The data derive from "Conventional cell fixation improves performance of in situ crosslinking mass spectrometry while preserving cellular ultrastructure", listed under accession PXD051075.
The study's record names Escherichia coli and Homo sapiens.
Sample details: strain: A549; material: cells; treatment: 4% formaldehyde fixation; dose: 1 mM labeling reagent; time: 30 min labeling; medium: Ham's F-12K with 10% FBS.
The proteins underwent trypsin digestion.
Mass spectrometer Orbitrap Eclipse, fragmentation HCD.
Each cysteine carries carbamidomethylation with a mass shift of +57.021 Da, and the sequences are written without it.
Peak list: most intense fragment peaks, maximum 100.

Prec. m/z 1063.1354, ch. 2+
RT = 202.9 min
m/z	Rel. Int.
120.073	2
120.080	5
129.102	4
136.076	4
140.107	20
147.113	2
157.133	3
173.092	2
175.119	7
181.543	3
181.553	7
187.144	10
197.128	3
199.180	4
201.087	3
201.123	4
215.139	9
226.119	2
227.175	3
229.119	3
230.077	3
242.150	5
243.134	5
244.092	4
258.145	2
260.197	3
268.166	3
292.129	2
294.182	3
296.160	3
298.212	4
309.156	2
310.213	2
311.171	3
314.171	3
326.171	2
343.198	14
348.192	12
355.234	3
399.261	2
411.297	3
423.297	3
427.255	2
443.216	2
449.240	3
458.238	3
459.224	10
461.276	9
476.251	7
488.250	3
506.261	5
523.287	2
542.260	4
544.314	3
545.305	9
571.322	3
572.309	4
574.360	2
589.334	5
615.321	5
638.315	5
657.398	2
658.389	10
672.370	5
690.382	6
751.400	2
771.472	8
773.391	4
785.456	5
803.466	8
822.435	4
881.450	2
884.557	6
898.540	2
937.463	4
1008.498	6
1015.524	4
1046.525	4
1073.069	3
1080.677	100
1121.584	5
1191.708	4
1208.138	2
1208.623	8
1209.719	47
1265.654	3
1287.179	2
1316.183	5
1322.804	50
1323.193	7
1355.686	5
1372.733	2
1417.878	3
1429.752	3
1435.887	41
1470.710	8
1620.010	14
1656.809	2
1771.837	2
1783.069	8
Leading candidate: TLQYK[+56.0262]LLEPVLLLGK[+56.0262]ER 0.90
Modifications: propionylation on K5 and propionylation on K15
Formula: C100H169N23O27
Theoretical neutral mass: 2124.2558 Da
Backbone bonds with an ion: 12 of 16
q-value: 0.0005
Protein match: Small ribosomal subunit protein uS9 (RPS16, P62249)
Taxon: Homo sapiens
Precursor neutral mass: 2124.256 Da
Fragment assignments: imm Y at 136.08, y1 at 175.12, a2 at 187.14, b2-H2O at 197.13, int(LL-CO) at 199.18, b2 at 215.14, int(LL) at 227.18, int(LQ) at 242.15, int(LE) at 243.13, int(QY) at 292.13, int(K[+56.0262]E-H2O) at 296.16, int(K[+56.0262]L) at 298.21, int(PVL) at 310.21, int(K[+56.0262]E) at 314.17, b3-NH3 at 326.17, b3 at 343.20, int(YK[+56.0262]) at 348.19, int(LGK[+56.0262]) at 355.23, int(K[+56.0262]LL) at 411.30, int(PVLL) at 423.30, int(YK[+56.0262]L) at 461.28, int(QYK[+56.0262]) at 476.25, b4-H2O at 488.25, b4 at 506.26, y4 at 545.31, int(YK[+56.0262]LL) at 574.36, int(LQYK[+56.0262]) at 589.33, y5 at 658.39, b5-H2O at 672.37, b5 at 690.38, y6 at 771.47, b6-H2O at 785.46, b6 at 803.47, y7 at 884.56, b7-H2O at 898.54, y9 at 1080.68, y10-H2O at 1191.71, y10 at 1209.72, y11 at 1322.80, y12-H2O at 1417.88, y12 at 1435.89, y13 at 1620.01, y14 at 1783.07